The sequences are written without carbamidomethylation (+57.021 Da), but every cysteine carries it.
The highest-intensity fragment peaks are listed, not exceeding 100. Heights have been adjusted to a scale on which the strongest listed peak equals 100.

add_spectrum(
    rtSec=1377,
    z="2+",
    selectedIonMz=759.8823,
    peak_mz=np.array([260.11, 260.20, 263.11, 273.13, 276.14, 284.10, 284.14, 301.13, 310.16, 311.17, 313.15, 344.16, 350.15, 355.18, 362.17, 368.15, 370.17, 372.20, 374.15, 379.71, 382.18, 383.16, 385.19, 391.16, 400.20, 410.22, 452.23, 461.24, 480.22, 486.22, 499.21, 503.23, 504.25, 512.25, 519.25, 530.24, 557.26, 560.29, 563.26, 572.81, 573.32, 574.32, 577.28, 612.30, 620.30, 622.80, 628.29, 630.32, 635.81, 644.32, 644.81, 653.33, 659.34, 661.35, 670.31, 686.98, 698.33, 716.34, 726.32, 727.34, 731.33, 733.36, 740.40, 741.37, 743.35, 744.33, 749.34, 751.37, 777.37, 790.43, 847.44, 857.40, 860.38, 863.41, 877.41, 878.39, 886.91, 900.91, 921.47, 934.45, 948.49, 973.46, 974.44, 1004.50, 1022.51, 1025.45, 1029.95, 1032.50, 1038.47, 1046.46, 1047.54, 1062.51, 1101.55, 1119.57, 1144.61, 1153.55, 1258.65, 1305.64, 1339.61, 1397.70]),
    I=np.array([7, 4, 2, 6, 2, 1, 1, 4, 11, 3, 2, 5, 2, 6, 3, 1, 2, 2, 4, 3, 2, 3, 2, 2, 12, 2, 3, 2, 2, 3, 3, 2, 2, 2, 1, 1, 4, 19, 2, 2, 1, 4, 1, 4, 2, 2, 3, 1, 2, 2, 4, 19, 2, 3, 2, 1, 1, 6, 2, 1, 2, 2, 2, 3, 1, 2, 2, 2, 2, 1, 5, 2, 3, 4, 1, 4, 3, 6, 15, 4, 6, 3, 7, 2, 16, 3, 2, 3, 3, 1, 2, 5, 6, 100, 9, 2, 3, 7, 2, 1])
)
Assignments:
260.20 → y(2)
574.32 → y(5)
661.35 → y(6)
379.71 → y(7) 2+
921.47 → y(8)
461.24 → y(8) 2+
1022.51 → y(9)
1119.57 → y(10)
560.29 → y(10) 2+
1305.64 → y(11)
653.33 → y(11) 2+
400.20 → b(3)
740.40 → y(7)-H2O
452.23 → y(8)-H2O 2+
1004.50 → y(9)-H2O
1101.55 → y(10)-H2O
644.81 → y(11)-NH3 2+
382.18 → b(3)-H2O
480.22 → b(4)-NH3
743.35 → b(6)-H2O
744.33 → b(6)-NH3
372.20 → a(3)
751.37 → p-NH3 2+
273.13 → internal NW-CO
284.14 → internal WP
301.13 → internal NW
344.16 → internal PTY-H2O
362.17 → internal PTY
370.17 → internal PSGQ
385.19 → internal WPT
499.21 → internal PSGQE
612.30 → internal PSGQEL
Peptide call: VNWPTYPSGQELK, probability 99%
Mass error: -0.9 ppm | Explained intensity: 58% | Bond coverage: 8 of 12 | Protein match: Pyruvate dehydrogenase E1 component subunit alpha (pdhA, Q1D8Y8) | Protein's organism: Myxococcus xanthus | Measured neutral mass: 1517.750 Da | Residues the ladder does not order: V1-N2, G9-E11, L12-K13

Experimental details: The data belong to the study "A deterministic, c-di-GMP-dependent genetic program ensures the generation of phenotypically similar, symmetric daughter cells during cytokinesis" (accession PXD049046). The sample under study is from Myxococcus xanthus. Conditions of this sample: material: cells; treatment: biotin 100 µM and cephalexin 35 µg/ml; time: 4 h; medium: 1% CTT liquid medium; extract: streptavidin enrichment of biotinylated proteins, on-bead tryptic digest. Protein digestion was performed with trypsin. MS instrument: Orbitrap Exploris 480 | fragmentation: HCD.